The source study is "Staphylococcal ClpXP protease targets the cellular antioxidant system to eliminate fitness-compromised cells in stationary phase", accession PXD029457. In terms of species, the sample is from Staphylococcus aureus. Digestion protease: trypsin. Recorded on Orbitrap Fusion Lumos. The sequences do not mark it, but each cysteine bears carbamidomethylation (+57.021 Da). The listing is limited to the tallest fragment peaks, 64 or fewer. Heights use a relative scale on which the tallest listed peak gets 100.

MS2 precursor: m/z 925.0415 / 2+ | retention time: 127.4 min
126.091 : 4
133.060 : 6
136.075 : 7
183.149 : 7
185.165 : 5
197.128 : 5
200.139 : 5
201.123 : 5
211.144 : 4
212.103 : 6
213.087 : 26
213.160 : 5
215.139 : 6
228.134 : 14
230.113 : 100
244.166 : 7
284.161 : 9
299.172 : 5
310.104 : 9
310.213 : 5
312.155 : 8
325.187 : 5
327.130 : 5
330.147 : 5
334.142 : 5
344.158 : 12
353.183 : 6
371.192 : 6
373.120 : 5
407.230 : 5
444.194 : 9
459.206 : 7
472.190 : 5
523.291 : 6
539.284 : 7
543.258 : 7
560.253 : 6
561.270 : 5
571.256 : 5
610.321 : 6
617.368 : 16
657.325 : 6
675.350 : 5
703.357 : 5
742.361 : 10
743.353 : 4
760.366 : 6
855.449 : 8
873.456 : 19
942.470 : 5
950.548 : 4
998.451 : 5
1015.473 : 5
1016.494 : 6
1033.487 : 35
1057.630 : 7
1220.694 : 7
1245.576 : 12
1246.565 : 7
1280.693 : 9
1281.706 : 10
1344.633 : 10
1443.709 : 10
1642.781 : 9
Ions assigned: 244.166 is y2; 407.230 is y3; 617.368 is y5; 1057.630 is y9; 1220.694 is y10; 215.139 is b2; 197.128 is b2-18; 310.213 is b3-18; 136.075 is imm(Y)
Candidate: ITLSTLYEVVLPIYPK (90%)
Mods: none
Molecular formula: C90H145N17O24
Calculated monoisotopic mass: 1848.0648 Da
Error: +2.0 ppm
Explained intensity: 11%
Cleavages seen: 6 of 15
Measured neutral mass: 1848.068 Da
Order taken from the database: I1-T2, L3-L6, E8-L11, P12-I13, P15-K16